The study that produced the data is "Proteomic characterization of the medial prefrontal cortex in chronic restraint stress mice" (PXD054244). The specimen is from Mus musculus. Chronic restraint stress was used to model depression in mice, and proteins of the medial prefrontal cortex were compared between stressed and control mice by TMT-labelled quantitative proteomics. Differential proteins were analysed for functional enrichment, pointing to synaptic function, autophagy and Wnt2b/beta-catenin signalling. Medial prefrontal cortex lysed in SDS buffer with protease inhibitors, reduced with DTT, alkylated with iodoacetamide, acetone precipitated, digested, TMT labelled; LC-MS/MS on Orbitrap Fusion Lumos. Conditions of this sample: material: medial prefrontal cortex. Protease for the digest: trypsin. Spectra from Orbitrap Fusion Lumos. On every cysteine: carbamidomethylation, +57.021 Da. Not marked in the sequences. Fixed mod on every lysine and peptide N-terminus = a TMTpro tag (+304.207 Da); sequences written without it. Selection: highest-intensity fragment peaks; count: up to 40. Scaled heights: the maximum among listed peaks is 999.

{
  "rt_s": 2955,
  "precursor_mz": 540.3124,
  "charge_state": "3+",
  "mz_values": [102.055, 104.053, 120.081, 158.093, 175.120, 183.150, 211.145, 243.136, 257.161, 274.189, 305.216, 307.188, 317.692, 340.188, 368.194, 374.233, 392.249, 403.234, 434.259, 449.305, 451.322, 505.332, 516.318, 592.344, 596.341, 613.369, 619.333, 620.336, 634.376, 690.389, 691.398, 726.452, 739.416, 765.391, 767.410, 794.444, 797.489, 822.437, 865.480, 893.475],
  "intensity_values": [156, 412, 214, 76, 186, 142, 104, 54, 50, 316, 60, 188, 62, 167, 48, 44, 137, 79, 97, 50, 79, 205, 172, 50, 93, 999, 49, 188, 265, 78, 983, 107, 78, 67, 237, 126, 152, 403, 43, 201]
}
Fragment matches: 175.12 [y1 +R] | 274.19 [y2 +V] | 403.23 [y3 +E] | 516.32 [y4 +L] | 613.37 [y5 +P] | 307.19 [y5^2+] | 726.45 [y6 +L] | 797.49 [y7 +A] | 392.25 [b1 +S] | 505.33 [b2 +L] | 634.38 [b3 +E] | 691.40 [b4 +G] | 822.44 [b5 +M] | 893.48 [b6 +A] | 158.09 [y1-NH3] | 257.16 [y2-NH3] | 596.34 [y5-NH3] | 794.44 [a5] | 865.48 [a6] | 183.15 [internal LP-CO] | 211.15 [internal LP] | 243.14 [internal LE] | 340.19 [internal PLE] | 102.06 [immonium E] | 104.05 [immonium M] | 305.22 [intact tag]
Assignment: SLEGMALPLEVR
Probability correct: 0.99
Next best: none in contention
Calculated mass: 1617.9085 Da | Mass error: +4.3 ppm | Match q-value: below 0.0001 | Protein match: Disco interacting protein 2 homolog C (Dip2c, E9PWR4) | Residues: 5-16 | Organism: Mus musculus | Residues whose order the peaks leave open: none